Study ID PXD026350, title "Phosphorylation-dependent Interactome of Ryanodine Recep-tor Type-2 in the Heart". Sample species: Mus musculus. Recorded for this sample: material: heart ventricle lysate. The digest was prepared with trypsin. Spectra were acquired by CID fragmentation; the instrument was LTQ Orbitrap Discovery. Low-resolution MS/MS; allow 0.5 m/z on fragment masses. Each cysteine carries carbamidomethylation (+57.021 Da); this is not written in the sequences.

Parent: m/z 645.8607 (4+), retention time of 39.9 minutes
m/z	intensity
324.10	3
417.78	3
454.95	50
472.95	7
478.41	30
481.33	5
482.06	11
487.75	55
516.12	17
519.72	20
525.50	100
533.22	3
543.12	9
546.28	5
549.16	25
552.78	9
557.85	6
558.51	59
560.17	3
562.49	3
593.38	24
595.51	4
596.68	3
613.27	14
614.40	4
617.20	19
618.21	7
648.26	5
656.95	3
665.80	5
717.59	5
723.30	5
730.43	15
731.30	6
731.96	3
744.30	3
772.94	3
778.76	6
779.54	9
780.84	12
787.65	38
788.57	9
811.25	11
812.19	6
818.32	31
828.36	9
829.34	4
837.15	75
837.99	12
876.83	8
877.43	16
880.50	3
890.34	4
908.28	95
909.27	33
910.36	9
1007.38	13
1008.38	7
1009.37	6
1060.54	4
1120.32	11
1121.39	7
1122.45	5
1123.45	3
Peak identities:
ion	m/z
y5	533.22
y6	648.26
y7	811.25
y8	908.28
y8^2	454.95
y9	1007.38
y23^3	818.32
b5	613.27
b7	828.36
b14^3	487.75
b15^2	787.65
b15^3	525.50
b16^2	837.15
b16^3	558.51
y5-NH3	516.12
y8-H2O	890.34
y17^2 or b17-NH3^2	877.43
b5 isotope	614.40
y7 isotope	812.19
b7 isotope	829.34
y8 isotope	909.27
y9 isotope	1008.38
Sequence: KLELESKGGGNHPLLVPYDTLTAK
Certainty: 0.99
Modifications: none
Monoisotopic mass: 2579.3959 Da
Error: +6.9 ppm
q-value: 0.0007
Protein's organism: Mus musculus
Observed mass: 2579.414 Da
Order taken from the database: L2-E5, S6-K7, G8-L14, T20-K24